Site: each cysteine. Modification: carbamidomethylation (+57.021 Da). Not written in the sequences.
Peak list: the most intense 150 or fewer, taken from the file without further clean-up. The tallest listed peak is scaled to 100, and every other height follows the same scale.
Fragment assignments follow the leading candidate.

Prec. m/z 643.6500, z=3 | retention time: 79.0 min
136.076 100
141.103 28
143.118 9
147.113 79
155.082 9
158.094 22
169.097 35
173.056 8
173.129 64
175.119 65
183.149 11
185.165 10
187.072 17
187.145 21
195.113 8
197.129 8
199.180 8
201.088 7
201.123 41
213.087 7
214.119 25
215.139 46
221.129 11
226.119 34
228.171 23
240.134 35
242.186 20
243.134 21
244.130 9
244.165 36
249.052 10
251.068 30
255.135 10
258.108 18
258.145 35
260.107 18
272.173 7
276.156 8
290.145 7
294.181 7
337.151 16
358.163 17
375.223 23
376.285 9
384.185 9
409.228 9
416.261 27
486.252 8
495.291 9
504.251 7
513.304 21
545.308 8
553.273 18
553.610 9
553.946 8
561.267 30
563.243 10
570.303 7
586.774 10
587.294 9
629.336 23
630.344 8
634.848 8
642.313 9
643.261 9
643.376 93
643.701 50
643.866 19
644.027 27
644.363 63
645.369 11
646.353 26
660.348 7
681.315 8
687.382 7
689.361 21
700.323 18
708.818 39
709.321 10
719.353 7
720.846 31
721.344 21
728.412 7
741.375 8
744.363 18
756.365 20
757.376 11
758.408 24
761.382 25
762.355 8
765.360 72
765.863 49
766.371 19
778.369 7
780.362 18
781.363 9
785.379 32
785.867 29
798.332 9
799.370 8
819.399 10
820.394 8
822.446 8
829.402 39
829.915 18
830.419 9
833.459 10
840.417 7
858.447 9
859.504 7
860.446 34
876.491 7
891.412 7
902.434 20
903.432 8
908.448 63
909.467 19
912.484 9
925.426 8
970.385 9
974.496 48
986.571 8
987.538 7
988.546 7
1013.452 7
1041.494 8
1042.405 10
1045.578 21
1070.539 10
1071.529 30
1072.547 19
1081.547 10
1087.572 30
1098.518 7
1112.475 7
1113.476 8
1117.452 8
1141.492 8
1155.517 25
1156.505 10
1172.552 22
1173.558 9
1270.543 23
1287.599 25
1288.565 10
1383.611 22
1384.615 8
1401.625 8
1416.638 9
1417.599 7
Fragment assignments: 147.113 y(1); 276.156 y(2); 375.223 y(3); 646.353 y(5); 761.382 y(6); 908.448 y(7); 1172.552 y(9); 586.774 y(9)^2; 1287.599 y(10); 1416.638 y(11); 708.818 y(11)^2; 765.360 y(12)^2; 829.402 y(13)^2; 553.273 y(13)^3; 173.056 b(2); 513.304 b(5); 258.145 y(2)-H2O; 744.363 y(6)-NH3; 891.412 y(7)-NH3; 1155.517 y(9)-NH3; 1270.543 y(10)-NH3; 756.365 y(12)-H2O^2; 495.291 b(5)-H2O; 840.417 b(8)-H2O; 244.130 a(3); 358.163 internal LED; 136.076 Y immonium; 553.610 y(13)^3 M+1; 553.946 y(13)^3 M+2; 709.321 y(11)^2 M+1; 765.863 y(12)^2 M+1; 766.371 y(12)^2 M+2; 1173.558 y(9) M+1
Peptide call: GDVKLEDTYFDRDVEK [0.99]
Theoretical neutral mass: 1927.9163 Da | Mass error: +6.1 ppm | Matched intensity: 30% | Neutral mass: 1927.928 Da

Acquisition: The specimen is from Homo sapiens. The sample: material: colon mucosa biopsy (sigmoid); clinical group: ulcerative colitis (non-inflamed tissue); method: nanoLC C18, Q Exactive Plus, positive DDA, label-free. Fragmentation by HCD.